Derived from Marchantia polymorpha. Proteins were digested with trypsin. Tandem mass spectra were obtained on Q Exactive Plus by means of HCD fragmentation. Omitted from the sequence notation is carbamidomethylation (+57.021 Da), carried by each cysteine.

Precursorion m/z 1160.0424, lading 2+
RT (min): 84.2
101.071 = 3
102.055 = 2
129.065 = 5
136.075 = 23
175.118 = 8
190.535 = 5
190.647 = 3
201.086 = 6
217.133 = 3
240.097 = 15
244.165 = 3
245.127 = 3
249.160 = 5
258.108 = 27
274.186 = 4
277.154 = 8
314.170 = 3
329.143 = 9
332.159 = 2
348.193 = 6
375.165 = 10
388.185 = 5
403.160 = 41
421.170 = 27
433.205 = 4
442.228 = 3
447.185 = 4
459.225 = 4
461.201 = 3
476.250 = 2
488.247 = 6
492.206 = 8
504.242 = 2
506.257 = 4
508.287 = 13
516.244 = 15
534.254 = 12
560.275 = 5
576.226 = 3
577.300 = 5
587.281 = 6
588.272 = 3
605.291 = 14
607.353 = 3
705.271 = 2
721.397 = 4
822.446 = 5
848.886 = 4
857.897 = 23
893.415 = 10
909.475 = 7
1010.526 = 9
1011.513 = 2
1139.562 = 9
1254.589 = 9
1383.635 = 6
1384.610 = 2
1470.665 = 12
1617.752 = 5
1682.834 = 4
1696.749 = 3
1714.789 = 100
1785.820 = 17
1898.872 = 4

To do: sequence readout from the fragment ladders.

Neutral mass 2318.070 Da (precursor m/z 1160.0424, 2+).

y series | from C-terminus | start H2O + H+ (19.018):
y1 175.118: +156.100 = R
y2 274.186: +99.068 = V
y4 508.287: +234.101 = a gap (could be A + Y, or F + S, or H + P, in either order)
y5 607.353: +99.066 = V
y6 721.397: +114.044 = N
y7 822.446: +101.049 = T
y8 909.475: +87.029 = S
y9 1010.526: +101.051 = T
y10 1139.562: +129.036 = E
y11 1254.589: +115.027 = D
y12 1383.635: +129.046 = E
y13 1470.665: +87.030 = S
y15 1714.789: +244.124 = a gap (could be F + P, or L/I + M, in either order)
y16 1785.820: +71.031 = A
Step from the last y ion to MH+: 533.26 = unidentified residues

For the b series, read from the N-terminus and start from a proton (1.007):
b2 258.108: +257.101 = a gap (could be A + W, or C(+57.02) + P, or E + Q, in either order)
b3 421.170: +163.062 = Y
b4 534.254: +113.084 = L/I
b5 605.291: +71.037 = A

Combined: (257.101 Da)YLA(244.124 Da)SEDETSTNV(234.101 Da)VR. These steps give only the mass of each gap. L stands for leucine or isoleucine, which have the same mass.

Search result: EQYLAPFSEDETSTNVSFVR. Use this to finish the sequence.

257.101: EQ, 257.101 by calculation
244.124: PF, 244.121 by calculation
234.101: SF, 234.100 by calculation
Peptide mass: 2318.070 Da (calculated).

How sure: near certain
Matched peaks: 101.071 imm Q | 102.055 a1+ | 136.075 imm Y | 175.118 y1+ | 217.133 internal-PF-CO | 240.097 b2-H2O+ | 245.127 internal-PF | 249.160 internal-YL-CO | 258.108 b2+ | 274.186 y2+ | 277.154 internal-YL | 332.159 internal-PFS | 348.193 internal-YLA | 403.160 b3-H2O+ | 421.170 b3+ | 461.201 internal-PFSE | 476.250 internal-QYLA | 506.257 a4+ | 508.287 y4+ | 516.244 b4-H2O+ | 534.254 b4+ | 576.226 internal-PFSED | 577.300 a5+ | 587.281 b5-H2O+ | 605.291 b5+ | 607.353 y5+ | 705.271 internal-PFSEDE | 721.397 y6+ | 822.446 y7+ | 848.886 y15-H2O++ | 857.897 y15++ | 893.415 y16++ | 909.475 y8+ | 1010.526 y9+ | 1139.562 y10+ | 1254.589 y11+ | 1383.635 y12+ | 1470.665 y13+ | 1714.789 y15+ | 1785.820 y16+